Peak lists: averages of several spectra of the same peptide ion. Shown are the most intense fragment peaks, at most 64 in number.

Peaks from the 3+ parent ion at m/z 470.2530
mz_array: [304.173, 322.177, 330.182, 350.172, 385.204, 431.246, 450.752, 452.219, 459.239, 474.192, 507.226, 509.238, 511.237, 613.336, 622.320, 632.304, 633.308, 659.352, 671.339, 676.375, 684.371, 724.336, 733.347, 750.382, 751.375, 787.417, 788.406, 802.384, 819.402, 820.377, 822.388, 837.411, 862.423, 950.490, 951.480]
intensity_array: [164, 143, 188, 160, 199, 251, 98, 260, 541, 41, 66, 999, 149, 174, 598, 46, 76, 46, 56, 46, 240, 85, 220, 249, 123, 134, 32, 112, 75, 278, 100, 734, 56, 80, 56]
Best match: HAIHISQLGGGYR
Confidence in the match: confident, 99%
Mods: none; Intensity explained: 79%; Order not shown by the fragments: H1-H4, G10-R13
Peak identities: y4 = 452.22 | y5 = 509.24 | y6 = 622.32 | y7 = 750.38 | y8 = 837.41 | y9 = 950.49 | b4 = 459.24 | b6 = 659.35 | b6^2+ = 330.18 | b7 = 787.42 | b8^2+ = 450.75 | y7-17 = 733.35 | y8-18 = 819.40 | y8-17 = 820.38 | b3-18 = 304.17 | b7-18^2+ = 385.20 | a4 = 431.25 | internal AIH = 322.18 | y7 13C = 751.38 | y9 13C = 951.48

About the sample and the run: Species sampled: Zea mays. Dissociation method: CID.